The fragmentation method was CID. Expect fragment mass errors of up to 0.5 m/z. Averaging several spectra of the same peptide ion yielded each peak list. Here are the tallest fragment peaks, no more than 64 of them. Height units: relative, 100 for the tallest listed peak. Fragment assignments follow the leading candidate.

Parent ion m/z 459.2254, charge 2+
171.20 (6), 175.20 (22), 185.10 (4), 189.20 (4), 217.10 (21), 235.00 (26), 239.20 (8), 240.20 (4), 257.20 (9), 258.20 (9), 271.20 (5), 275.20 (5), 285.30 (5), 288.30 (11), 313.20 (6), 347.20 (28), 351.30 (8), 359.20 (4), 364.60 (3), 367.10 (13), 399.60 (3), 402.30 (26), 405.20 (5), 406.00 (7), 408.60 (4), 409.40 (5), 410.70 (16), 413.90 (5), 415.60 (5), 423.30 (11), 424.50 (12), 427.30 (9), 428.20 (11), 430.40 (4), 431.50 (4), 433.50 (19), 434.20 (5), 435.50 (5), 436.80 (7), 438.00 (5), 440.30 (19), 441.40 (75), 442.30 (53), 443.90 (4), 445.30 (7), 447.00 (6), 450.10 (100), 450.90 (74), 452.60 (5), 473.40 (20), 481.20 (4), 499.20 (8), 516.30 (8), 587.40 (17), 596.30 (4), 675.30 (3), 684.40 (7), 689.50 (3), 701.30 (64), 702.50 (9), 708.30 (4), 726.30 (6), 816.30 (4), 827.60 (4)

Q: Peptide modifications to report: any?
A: No modifications to list.

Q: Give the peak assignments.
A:
- y(1), 175.20
- y(2), 288.30
- y(3), 402.30
- y(4), 473.40
- y(5), 587.40
- y(6), 701.30
- y(6)++, 351.30
- b(2), 217.10
- b(4), 445.30
- b(5), 516.30
- y(2)-NH3, 271.20
- y(6)-NH3, 684.40
- b(3)-H2O, 313.20
- b(4)-H2O, 427.30
- b(4)-NH3, 428.20
- b(5)-NH3, 499.20
- b(7)-NH3, 726.30
- a(2), 189.20
- precursor-H2O++, 450.10

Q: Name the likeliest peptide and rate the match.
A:
1) TDNNANLR | secure